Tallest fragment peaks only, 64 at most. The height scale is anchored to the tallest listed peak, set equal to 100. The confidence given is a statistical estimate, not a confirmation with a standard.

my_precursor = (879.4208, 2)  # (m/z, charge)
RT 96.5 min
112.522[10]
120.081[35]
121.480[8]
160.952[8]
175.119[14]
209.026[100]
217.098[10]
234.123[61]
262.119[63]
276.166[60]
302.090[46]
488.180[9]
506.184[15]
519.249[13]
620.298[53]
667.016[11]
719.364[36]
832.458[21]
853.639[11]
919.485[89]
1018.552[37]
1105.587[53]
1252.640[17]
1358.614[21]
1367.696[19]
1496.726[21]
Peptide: NFEDFSVSLVTQDTR
Certainty: confident
PTMs: none
Monoisotopic mass: 1756.8268 Da
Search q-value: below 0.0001
Protein's organism: Liquorilactobacillus hordei
Neutral mass: 1756.827 Da
Fragment matches: 919.49 [y8+]; 262.12 [b2+]; 234.12 [a2+]; 276.17 [y2+]; 620.30 [y5+]; 1105.59 [y10+]; 1018.55 [y9+]; 719.36 [y6+]; 120.08 [F immonium]; 1496.73 [y13+]; 832.46 [y7+]; 1367.70 [y12+]; 1252.64 [y11+]; 506.18 [b4+]; 175.12 [y1+]; 519.25 [y4+]; 488.18 [b4-H2O+]

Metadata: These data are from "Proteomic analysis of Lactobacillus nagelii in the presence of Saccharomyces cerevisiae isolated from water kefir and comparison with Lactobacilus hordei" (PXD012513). Sample details: organism: Liquorilactobacillus hordei; strain: TMW 1.1822; material: whole culture cells; treatment: none (single culture); time: 10 hour; medium: water kefir medium. Protein digestion was performed with trypsin. Measured on Q Exactive HF (HCD).